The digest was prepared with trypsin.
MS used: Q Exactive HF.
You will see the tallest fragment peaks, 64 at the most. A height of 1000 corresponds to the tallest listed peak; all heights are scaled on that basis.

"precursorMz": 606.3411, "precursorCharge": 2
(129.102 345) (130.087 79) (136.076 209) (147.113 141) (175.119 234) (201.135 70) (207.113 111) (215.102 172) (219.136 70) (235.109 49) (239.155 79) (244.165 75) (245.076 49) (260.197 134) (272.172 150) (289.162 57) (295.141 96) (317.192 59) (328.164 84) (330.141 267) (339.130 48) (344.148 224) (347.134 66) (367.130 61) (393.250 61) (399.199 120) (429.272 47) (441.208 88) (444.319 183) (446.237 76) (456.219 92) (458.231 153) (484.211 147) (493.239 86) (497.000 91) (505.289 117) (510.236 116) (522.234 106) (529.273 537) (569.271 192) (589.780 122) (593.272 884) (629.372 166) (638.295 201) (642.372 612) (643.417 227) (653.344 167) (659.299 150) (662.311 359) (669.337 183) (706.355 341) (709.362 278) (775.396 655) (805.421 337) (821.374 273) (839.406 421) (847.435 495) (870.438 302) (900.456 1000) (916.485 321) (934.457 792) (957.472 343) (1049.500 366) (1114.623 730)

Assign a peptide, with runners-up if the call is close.
PSQQQAQAILK (near certain, 99%)

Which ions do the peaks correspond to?
y(10) (1114.623), b(8) (839.406), y(1)-H2O (129.102), y(6) (643.417), b(5) (569.271), y(4) (444.319), y(1) (147.113), y(2) (260.197), int. QAQA (399.199), b(3)-H2O (295.141), int. QQQA (456.219), b(4) (441.208), int. QQA (328.164), y(1)-NH3 (130.087)